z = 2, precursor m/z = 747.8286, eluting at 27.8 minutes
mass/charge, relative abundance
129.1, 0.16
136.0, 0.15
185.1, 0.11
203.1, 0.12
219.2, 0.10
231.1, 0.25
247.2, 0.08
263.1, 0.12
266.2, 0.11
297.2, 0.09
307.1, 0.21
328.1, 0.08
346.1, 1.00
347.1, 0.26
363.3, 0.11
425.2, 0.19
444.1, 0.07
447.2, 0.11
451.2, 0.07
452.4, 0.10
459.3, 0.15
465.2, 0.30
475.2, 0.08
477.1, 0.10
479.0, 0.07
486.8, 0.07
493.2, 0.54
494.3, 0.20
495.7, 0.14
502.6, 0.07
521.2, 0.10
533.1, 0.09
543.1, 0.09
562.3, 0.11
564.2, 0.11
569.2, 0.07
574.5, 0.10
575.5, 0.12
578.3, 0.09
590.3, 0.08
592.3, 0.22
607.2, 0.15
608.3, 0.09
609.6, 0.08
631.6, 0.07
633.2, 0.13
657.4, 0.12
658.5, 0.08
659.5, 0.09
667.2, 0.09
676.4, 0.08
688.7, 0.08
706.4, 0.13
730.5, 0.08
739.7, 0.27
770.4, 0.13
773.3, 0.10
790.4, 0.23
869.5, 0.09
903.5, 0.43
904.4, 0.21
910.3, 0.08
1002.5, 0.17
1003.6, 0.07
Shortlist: {"DDDFVLNNHKYD": "very high"}
Elemental formula: C65H91N17O24
Monoisotopic mass: 1493.6423 Da
Share of listed intensity explained: 52%
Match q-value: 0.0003
Protein: Amino acid transporter-like protein (Ccel_0699, B8I7S1)
Location: 616-627
Organism: Ruminiclostridium cellulolyticum
Order not fixed by the main ion series: Y11-D12
Annotation:
  136.0 immonium Y
  203.1 a2+
  231.1 b2+
  297.2 y2+
  328.1 b3-H2O+
  346.1 b3+
  425.2 y3+
  452.4 y7++
  465.2 a4+
  475.2 b4-H2O+
  493.2 b4+
  494.3 b4+ 13C
  562.3 y4+
  564.2 a5+
  575.5 y9++
  592.3 b5+
  676.4 y5+
  773.3 y6-NH3+
  790.4 y6+
  903.5 y7+
  904.4 y7+ 13C
  1002.5 y8+
  1003.6 y8+ 13C

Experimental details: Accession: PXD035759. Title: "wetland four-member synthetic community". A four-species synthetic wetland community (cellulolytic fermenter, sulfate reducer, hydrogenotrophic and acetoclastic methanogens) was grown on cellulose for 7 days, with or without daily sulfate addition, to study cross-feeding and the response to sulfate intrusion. The sample: organism: Ruminiclostridium cellulolyticum + Desulfovibrio vulgaris + Methanospirillum hungatei + Methanosaeta concilii; strain: H10 + Hildenborough + JF-1 + GP6; material: cells (quad-culture cell pellet); medium: modified VM medium with 10 g/L cellulose. Proteolysis: trypsin. Fragmentation by HCD; spectra measured on LTQ Orbitrap Elite. Fragment masses are of low resolution, good to about 0.5 m/z.